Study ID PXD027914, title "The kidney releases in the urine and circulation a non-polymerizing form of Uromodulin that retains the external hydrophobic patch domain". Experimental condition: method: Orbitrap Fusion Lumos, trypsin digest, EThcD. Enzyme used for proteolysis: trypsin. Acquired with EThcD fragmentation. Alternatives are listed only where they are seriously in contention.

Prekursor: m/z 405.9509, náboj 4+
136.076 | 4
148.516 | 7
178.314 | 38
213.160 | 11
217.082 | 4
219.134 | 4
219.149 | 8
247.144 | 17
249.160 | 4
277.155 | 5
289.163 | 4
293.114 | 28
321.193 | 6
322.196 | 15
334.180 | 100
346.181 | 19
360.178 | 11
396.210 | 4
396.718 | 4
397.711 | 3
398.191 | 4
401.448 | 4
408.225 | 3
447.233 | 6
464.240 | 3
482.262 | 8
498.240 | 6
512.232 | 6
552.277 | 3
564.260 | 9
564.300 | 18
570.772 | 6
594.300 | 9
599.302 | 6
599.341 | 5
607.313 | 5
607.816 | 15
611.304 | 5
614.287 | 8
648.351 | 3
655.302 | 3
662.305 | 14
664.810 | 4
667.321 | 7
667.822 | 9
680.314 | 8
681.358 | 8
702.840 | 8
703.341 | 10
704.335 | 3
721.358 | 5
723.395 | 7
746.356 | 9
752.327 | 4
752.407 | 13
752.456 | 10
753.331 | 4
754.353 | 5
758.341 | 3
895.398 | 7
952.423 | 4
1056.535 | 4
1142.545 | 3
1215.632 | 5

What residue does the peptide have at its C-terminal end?
It is lysine (K).

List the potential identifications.
- YLTSEM[Oxidation]HGARPGASK - 99%

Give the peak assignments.
z3 +ASK (289.163); z6 +RPG (599.341); z11++ (570.772); z12++ +S (614.287); z13++ +T (664.810); z14++ +L (721.358); b2 +YL (277.155); c4 (482.262); c5 +E (611.304); c6 +M[Oxidation] (758.341); c7 +H (895.398); c8 +G (952.423); c9++ +A (512.232); c12++ +RPG (667.321); c13++ +A (702.840); c14++ +S (746.356); z2+H (219.134); a2 (249.160); precursor-H2O++++ (401.448); Imm-Y (136.076); c12++ 13C (667.822); c13++ 13C (703.341)

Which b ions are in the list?
b2.

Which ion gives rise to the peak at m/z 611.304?
Peak m/z 611.304 -> c5: the first 5 residues (YLTSE), charge 1+.

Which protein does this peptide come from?
von Willebrand factor (VWF, P04275), residues 1780 to 1794.